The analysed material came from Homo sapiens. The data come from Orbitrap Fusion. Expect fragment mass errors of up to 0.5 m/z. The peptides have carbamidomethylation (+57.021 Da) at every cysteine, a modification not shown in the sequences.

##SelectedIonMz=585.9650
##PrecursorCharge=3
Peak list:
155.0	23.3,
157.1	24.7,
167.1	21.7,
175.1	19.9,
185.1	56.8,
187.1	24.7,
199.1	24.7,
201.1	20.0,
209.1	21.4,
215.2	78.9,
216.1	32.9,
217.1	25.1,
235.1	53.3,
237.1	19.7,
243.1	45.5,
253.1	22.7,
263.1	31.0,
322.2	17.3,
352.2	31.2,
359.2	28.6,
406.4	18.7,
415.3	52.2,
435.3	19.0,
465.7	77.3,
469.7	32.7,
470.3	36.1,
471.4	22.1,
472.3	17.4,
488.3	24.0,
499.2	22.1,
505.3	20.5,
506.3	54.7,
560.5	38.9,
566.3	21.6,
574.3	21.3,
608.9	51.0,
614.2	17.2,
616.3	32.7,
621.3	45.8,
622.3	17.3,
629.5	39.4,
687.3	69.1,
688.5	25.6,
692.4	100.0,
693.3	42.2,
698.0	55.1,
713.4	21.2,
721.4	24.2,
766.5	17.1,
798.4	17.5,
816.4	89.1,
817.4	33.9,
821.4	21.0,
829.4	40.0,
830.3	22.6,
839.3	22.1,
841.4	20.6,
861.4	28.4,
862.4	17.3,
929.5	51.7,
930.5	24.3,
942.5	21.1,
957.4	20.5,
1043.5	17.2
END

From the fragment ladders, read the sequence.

The precursor m/z of 585.9650 at charge 3+ translates to a neutral mass of 1754.873 Da.

y fragments, read from the C-terminus, starting with one water and one proton (19.018):
y(n) 185.1: +166.1 = a gap, not read here
y(n) 322.2: +137.1 = H
y(n) 435.3: +113.1 = L/I
y(n) 506.3: +71.0 = A
y(n) 621.3: +115.0 = D
y(n) 692.4: +71.1 = A
y(n) 829.4: +137.0 = H
y(n) 942.5: +113.1 = L/I
y(n) 1043.5: +101.0 = T
Interval from the last y ion to the full peptide (MH+): 712.4 = a gap, not read here

b-ion ladder, read starting at the N-terminus, from a single proton (1.007):
b2 263.1: +262.1 = perhaps D + F, or D + M(+15.99), or M + M, or V + Y (order unknown)
b4 499.2: +236.1 = perhaps H + V (order unknown)
b5 614.2: +115.0 = D
b6 713.4: +99.2 = V

Putting the steps together: <262.1><236.1>DVTLHADALH<166.1>. This is not a full sequence. Mass does not tell L from I, so L stands for either.

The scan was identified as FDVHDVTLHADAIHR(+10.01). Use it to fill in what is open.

- FD: calculated 262.095, observed 262.1
- VH: calculated 236.127, observed 236.1
- R(+10.01): calculated 166.109, observed 166.1
Peptide mass: 1754.873 Da (calculated).

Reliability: 99%
Annotated peaks:
- y6, 692.4
- y12+++, 465.7
- y1, 185.1
- y12++, 698.0
- y4, 506.3
- a2, 235.1
- y7++, 415.3
- y5, 621.3
- y6 isotope, 693.3
- y7, 829.4
- y11++, 629.5
- b2, 263.1
- y4-H2O, 488.3
- y7 isotope, 830.3
- b4, 499.2
- y1-H2O, 167.1
- b6, 713.4
- y8, 942.5
- y3, 435.3
- y7-H2O++, 406.4
- y2, 322.2
- y5 isotope, 622.3
- b5, 614.2
- y9, 1043.5